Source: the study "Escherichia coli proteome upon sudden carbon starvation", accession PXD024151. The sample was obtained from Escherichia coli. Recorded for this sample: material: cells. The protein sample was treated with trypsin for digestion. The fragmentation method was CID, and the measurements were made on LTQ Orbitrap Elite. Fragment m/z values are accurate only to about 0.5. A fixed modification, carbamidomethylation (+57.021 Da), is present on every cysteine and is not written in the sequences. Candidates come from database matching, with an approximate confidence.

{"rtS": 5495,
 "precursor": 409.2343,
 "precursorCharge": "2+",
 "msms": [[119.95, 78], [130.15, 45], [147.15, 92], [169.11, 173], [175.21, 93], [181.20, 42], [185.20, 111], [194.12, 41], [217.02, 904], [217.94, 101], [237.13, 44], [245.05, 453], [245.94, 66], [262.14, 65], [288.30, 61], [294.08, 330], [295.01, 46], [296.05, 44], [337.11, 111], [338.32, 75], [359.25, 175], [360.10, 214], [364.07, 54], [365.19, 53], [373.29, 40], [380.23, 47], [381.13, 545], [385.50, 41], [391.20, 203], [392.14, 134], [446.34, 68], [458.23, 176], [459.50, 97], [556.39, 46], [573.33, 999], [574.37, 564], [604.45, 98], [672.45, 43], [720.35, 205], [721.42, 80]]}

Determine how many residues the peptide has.
Number of residues: 7.

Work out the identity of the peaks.
175.21  y1 +R
288.30  y2 +L
359.25  y3 +A
458.23  y4 +V
573.33  y5 +D
720.35  y6 +F
245.05  b2 +PF
360.10  b3 +D
217.02  a2
119.95  imm F
721.42  y6 M+1

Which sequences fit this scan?
PFDVALR, probability 99%